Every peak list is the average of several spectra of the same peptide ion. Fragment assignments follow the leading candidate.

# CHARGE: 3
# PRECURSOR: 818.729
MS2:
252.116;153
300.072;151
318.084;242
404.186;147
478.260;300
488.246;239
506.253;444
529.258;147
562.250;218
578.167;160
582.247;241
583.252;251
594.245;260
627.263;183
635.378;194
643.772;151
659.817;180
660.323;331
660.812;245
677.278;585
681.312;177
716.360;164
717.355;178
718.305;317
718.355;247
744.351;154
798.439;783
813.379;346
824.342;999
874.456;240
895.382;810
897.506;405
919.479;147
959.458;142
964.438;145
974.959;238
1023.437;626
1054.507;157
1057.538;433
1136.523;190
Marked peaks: 404.186 -> y3, 562.250 -> y5, 677.278 -> y6, 824.342 -> y7, 895.382 -> y8, 1023.437 -> y9, 1136.523 -> y10, 974.959 -> y19++, 506.253 -> b5, 874.456 -> b9, 488.246 -> b5-H2O, 478.260 -> a5
Best match: FSGTLPASIGGC[Carbamidomethyl]VALQAFDASNN[Deamidated]R
Certainty: 0.50
Other contenders: FSGTLPASIGGC[Carbamidomethyl]VALQAFDASN[Deamidated]NR (confidence 0.40)
The doubt is over which residue is modified.

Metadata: Species: Zea mays. Fragmented by CID.